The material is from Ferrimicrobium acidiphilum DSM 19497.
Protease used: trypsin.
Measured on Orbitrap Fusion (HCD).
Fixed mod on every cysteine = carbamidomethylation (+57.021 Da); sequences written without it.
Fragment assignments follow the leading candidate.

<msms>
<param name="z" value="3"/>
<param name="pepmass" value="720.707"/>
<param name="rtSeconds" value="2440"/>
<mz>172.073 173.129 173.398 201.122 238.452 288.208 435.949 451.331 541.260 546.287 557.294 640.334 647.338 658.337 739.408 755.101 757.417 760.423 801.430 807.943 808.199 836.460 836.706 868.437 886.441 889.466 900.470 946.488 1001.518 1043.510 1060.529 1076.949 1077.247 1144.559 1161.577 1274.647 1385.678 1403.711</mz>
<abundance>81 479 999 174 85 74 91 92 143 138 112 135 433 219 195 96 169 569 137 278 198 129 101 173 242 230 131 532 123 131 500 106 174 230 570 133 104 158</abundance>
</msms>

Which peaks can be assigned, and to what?
172.073	internal NG
173.129	a_2
201.122	b_2
288.208	y_2
541.260	b_6-H2O
546.287	y_4
640.334	b_7-H2O
647.338	y_5
658.337	b_7
739.408	b_8-H2O
757.417	b_8
760.423	y_6
801.430	y_14++
868.437	b_9-H2O
886.441	b_9
889.466	y_7
946.488	y_8
1043.510	y_9-NH3
1060.529	y_9
1144.559	y_10-NH3
1161.577	y_10
1274.647	y_11
1385.678	y_12-H2O
1403.711	y_12

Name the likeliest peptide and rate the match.
TVGDSVVVEITNGELTEEIR (prob. 99%)

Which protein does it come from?
Dihydrolipoyl dehydrogenase (pdhD1, A0A0D8FUU0), residues 246 to 265.

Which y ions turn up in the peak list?
y2, y4, y5, y6, y7, y8, y9, y10, y11, y12 and y14.

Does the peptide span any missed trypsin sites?
No site was missed.

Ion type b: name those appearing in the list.
b2, b7, b8 and b9.